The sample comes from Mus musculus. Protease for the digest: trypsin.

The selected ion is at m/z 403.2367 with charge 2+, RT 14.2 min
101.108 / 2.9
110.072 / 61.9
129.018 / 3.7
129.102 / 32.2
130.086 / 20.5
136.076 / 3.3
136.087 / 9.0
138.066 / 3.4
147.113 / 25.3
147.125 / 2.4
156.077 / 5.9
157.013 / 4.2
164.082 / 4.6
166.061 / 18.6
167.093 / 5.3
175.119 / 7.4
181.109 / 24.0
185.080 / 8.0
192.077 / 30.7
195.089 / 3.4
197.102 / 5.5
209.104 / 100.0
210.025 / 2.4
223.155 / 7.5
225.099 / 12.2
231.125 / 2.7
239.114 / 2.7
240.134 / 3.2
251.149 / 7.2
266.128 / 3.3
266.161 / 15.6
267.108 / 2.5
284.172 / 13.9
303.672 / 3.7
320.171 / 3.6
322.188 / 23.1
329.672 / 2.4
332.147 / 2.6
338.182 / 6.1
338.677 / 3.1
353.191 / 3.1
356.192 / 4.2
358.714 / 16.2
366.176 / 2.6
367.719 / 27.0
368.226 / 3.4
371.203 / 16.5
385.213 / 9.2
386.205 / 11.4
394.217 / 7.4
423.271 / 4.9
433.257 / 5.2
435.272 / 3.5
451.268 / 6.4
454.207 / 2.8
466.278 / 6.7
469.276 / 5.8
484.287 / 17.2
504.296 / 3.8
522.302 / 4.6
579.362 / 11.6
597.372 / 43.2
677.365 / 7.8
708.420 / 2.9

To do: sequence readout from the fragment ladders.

The precursor is at m/z 403.2367, its charge is 2+, and its neutral mass is 804.459 Da.

y ladder, starting at 19.018 for water plus a proton, read from the C-terminus:
y1 147.113: +128.095 = K
y2 284.172: +137.059 = H
y3 371.203: +87.031 = S
y4 484.287: +113.084 = L/I
y5 597.372: +113.085 = L/I
MH+ exceeds the last y ion by 208.09, corresponding to a gap that fits A + H (order open)

Take a proton (1.007) as the start and read the b series from the N-terminus:
b2 209.104: +208.097 = a gap that fits A + H (order open)
b3 322.188: +113.084 = L/I
b4 435.272: +113.084 = L/I
b5 522.302: +87.030 = S
Delta (MH+ - H2O - last b): 265.15 = a gap that fits H + K (order open)

So far the sequence reads {208.097}LLSHK, with masses in place of the unread parts. Mass does not tell L from I, so L stands for either.

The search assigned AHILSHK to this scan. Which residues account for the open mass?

208.097 Da is AH, whose residues add up to 208.096.
Whole peptide: calculated 804.461 Da, measured 804.459.

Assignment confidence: 99%
Fragment ions: y1 +K 147.113, y2 +H 284.172, y3 +S 371.203, y4 +L 484.287, y5 +I 597.372, y6²⁺ +H 367.719, b2 +AH 209.104, b3 +I 322.188, b4 +L 435.272, b5 +S 522.302, y1-H2O 129.102, y1-NH3 130.086, y2-H2O 266.161, y3-H2O 353.191, y4-H2O 466.278, y5-H2O 579.362, y6-H2O²⁺ 358.714, b5-H2O 504.296, a2 181.109, int(SH-CO) 197.102, int(HI-CO) 223.155, int(SH) 225.099, int(HI) 251.149, int(LSH-H2O) 320.171, int(LSH) 338.182, int(HILS) 451.268, immonium K 101.108, immonium H 110.072